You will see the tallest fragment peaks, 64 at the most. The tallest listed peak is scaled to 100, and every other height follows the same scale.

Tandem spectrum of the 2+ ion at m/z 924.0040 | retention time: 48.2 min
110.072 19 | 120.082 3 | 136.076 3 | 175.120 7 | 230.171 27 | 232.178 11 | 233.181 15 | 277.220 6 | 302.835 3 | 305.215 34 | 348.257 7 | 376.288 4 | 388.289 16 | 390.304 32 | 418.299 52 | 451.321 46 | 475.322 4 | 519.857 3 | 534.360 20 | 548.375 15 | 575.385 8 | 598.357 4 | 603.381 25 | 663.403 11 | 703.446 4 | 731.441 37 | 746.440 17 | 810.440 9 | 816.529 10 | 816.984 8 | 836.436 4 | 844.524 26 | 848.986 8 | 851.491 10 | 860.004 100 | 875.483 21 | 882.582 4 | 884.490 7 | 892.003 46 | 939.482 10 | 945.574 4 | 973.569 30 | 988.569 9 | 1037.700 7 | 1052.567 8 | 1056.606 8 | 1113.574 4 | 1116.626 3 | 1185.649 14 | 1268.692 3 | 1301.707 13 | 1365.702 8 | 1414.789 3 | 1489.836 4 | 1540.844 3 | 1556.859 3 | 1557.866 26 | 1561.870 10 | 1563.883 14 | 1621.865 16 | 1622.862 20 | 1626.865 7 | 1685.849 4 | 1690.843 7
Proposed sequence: (tmtpro)-IGQQIEM(ox)EM(ox)K(tmtpro) (very strong)
PTMs: a TMTpro tag on the N-terminus, oxidation on M7, oxidation on M9 and a TMTpro tag on K10; Formula: C66[13C]14H137N15[15N]4O25S2; Mass error: +5.9 ppm; Matched intensity: 48%; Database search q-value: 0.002; Protein match: Titin (Ttn, A2ASS6); Protein's organism: Mus musculus; Precursor neutral mass: 1845.993 Da
Assignments: {"305.215": "intact tag", "390.304": "a1+", "418.299": "b1+", "451.321": "y1+", "475.322": "b2+", "534.360": "y2-CH4SO+", "575.385": "a3+", "598.357": "y2+", "603.381": "b3+", "663.403": "y3-CH4SO+", "703.446": "a4+", "731.441": "b4+", "810.440": "y4-CH4SO+", "816.529": "a5+", "844.524": "b5+", "892.003": "prec-CH4SO++", "939.482": "y5-CH4SO+", "945.574": "a6+", "973.569": "b6+", "1052.567": "y6-CH4SO+", "1056.606": "b7-CH4SO+", "1185.649": "b8-CH4SO+", "1365.702": "y9-CH4SO+"}

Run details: This one is from Mus musculus. Sample details: material: heart tissue; fraction: 31. The digesting enzyme was trypsin. MS instrument: Q Exactive HF | fragmentation: HCD.